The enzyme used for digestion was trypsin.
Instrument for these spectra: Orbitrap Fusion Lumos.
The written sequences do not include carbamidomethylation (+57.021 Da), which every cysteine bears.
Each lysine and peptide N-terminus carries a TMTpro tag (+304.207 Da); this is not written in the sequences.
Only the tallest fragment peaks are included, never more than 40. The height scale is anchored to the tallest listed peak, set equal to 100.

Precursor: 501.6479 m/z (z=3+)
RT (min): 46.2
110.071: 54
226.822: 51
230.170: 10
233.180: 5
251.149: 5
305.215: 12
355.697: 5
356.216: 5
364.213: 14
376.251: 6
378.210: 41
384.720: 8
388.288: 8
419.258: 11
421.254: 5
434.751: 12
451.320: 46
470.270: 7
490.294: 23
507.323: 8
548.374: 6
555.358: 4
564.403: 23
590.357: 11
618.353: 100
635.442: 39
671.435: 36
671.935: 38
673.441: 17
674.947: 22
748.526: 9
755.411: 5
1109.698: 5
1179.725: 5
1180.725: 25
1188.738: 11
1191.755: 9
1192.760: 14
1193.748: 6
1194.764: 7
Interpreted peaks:
y1 +K	451.320
y2 +I	564.403
y3 +A	635.442
y4 +L	748.526
y6^2 +QH	507.323
b1 +N	419.258
b2 +A	490.294
b3 +Q	618.353
b4 +H	755.411
b4^2	378.210
b5^2 +L	434.751
b6^2 +A	470.270
a3	590.357
int HL	251.149
H immonium	110.071
whole tag	305.215
ID: NAQHLAIK (prob. 0.99)
Mods: only the fixed ones
Monoisotopic mass: 1501.9226 Da
Error: -0.5 ppm
Intensity explained: 56%
Backbone bonds with an ion: 7 of 7
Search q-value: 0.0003
Neutral mass: 1501.922 Da